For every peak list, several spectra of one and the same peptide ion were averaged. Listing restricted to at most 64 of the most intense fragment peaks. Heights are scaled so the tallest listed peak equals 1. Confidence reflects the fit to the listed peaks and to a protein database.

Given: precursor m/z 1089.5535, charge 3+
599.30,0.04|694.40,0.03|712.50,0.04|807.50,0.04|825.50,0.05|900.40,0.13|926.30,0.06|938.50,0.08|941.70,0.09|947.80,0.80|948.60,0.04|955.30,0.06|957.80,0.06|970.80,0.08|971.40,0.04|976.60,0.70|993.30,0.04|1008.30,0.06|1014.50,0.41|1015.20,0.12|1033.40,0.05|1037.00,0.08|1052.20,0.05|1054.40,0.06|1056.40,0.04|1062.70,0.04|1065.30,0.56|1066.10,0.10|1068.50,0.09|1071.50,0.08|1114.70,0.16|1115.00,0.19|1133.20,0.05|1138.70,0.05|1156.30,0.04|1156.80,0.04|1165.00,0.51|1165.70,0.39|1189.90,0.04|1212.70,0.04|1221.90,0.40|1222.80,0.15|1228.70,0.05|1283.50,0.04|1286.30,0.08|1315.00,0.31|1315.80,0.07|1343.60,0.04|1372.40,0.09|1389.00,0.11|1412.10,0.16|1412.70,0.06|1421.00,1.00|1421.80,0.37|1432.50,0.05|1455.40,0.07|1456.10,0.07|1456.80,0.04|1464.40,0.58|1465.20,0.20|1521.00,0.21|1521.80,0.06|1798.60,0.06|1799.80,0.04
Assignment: ILISPDGEITVTNDGATILDQM[+15.9949]EVEHQIAK - very strong
Elemental formula: C140H232N36O51S
Source protein: T-complex protein 1 subunit epsilon (cct5, Q9UTM4)
Organism: Schizosaccharomyces pombe
Order not fixed by the main ion series: T12-N13, G15-I18, Q21-K30
Matched peaks: 1421.00 y(26)^2+, 947.80 y(26)^3+, 976.60 y(27)^3+, 1464.40 y(27)^2+, 1065.30 y(19)^2+, 1165.00 y(21)^2+, 1014.50 y(18)^2+ or y(28)^3+, 1221.90 y(22)^2+ or b(23)^2+, 1315.00 y(24)^2+, 1521.00 y(28)^2+, 1115.00 y(20)^2+, 1412.10 y(26)-18^2+ or y(26)-17^2+, 900.40 y(16)^2+, 941.70 y(26)-18^3+, 1372.40 y(25)^2+, 1286.30 y(23)^2+, 938.50 b(9), 957.80 y(17)^2+, 825.50 b(8), 1138.70 b(11), 1228.70 y(10), 1456.80 y(12), 1343.60 y(11)

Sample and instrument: Derived from Schizosaccharomyces pombe. The spectra were recorded with CID fragmentation. Fragments were measured at unit resolution, so match them within 0.5 m/z.